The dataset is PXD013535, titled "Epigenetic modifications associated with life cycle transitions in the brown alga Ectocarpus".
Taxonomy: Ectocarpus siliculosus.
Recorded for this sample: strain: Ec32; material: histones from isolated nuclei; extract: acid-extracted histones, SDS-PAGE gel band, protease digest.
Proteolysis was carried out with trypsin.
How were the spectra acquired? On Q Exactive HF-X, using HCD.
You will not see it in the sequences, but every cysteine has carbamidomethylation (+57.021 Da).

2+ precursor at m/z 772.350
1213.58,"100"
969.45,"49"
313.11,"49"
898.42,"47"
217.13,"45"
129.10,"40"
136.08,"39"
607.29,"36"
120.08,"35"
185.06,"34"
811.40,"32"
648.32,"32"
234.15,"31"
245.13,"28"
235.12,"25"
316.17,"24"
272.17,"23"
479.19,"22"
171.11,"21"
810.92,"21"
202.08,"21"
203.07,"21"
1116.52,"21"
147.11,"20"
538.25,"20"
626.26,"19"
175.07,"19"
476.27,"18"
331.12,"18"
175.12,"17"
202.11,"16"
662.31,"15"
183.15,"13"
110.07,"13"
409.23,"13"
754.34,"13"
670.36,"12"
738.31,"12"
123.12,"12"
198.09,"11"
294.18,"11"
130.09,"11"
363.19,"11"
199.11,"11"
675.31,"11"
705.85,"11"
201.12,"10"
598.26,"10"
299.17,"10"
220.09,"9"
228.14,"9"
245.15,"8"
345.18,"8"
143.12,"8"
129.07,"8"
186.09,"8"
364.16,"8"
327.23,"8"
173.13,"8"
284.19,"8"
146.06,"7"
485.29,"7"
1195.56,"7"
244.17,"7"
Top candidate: DSQPFASYGDLESK
Posterior probability: 99%
Close rivals: none
Modified residues: none
Chemical formula: C67H98N16O26
Matched intensity: 60%
Backbone bonds with an ion: 10 of 13
Source protein: mRNA binding protein (Esi_0007_0148, D8LRS9)
Protein positions: 46-59
Organism: Ectocarpus siliculosus
Neutral mass: 1542.685 Da
Peaks accounted for: y1 = 147.11, y2 = 234.15, y3 = 363.19, y4 = 476.27, y6 = 648.32, y8 = 898.42, y9 = 969.45, y10 = 1116.52, y11 = 1213.58, y11^2 = 607.29, b2 = 203.07, b3 = 331.12, y1-H2O = 129.10, y1-NH3 = 130.09, y3-H2O = 345.18, y11-H2O = 1195.56, y12-H2O^2 = 662.31, b2-H2O = 185.06, b3-H2O = 313.11, a2 = 175.07, internal-PF-CO = 217.13, internal-PF = 245.13, internal-PFA = 316.17, immonium F = 120.08, immonium Y = 136.08